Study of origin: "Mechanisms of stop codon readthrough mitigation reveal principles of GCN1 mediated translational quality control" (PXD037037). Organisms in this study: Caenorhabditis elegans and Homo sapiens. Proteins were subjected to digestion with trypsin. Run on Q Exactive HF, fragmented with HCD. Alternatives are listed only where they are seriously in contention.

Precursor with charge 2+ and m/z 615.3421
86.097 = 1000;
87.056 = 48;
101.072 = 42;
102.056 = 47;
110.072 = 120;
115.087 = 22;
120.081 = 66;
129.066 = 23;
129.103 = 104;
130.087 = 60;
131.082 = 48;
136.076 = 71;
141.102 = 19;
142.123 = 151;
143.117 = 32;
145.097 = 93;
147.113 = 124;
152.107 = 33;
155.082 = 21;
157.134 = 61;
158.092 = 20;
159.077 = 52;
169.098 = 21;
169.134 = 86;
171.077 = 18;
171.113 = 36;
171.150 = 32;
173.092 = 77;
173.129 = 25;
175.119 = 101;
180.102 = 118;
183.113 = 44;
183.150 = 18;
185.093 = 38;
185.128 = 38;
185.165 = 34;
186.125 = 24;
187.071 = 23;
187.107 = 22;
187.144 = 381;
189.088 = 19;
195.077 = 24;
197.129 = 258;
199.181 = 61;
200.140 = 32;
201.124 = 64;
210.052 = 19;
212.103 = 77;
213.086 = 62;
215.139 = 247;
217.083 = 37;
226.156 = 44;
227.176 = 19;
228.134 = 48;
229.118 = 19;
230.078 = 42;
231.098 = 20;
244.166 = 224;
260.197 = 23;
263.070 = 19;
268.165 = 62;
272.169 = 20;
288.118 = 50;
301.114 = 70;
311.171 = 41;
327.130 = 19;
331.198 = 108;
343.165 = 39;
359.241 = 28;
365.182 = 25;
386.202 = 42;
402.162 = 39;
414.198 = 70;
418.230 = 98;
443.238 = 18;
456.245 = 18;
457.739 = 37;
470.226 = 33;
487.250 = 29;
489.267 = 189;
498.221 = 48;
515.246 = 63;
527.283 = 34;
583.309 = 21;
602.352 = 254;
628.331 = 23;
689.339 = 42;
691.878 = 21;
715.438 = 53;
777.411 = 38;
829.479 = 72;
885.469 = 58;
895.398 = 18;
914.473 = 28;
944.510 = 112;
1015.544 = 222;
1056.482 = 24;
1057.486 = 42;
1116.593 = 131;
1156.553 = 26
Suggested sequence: ITADNIIASSPK
Confidence in the match: 99%
Close rivals: none in contention
PTMs: none | Chemical formula: C53H92N14O19 | Theoretical neutral mass: 1228.6663 Da | Precursor error: +2.7 ppm | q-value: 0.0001 | Protein match: Pyrroline-5-carboxylate reductase (pycr-1, Q21544) | Organism: Caenorhabditis elegans | Order taken from the database: none
Peak assignments: 86.097: immonium L/I, 87.056: immonium N, 129.103: y1-H2O, 130.087: y1-NH3, 131.082: int. AS-CO, 145.097: int. TA-CO, 147.113: y1, 155.082: int. TA-H2O, 157.134: int. IA-CO, 159.077: int. AS, 173.092: int. TA, 185.093: int. SP, 185.128: int. IA, 187.071: int. AD, 187.144: a2, 197.129: b2-H2O, 199.181: int. II-CO, 200.140: int. NI-CO, 215.139: b2, 226.156: y2-H2O, 227.176: int. II, 228.134: int. NI, 230.078: int. DN, 244.166: y2, 268.165: b3-H2O, 288.118: int. TAD, 301.114: int. ADN, 331.198: y3, 402.162: int. TADN, 414.198: int. ADNI, 418.230: y4, 456.245: int. DNII, 487.250: a5, 489.267: y5, 498.221: b5-NH3, 515.246: b5, 602.352: y6, 628.331: b6, 715.438: y7, 829.479: y8, 944.510: y9, 1015.544: y10, 1116.593: y11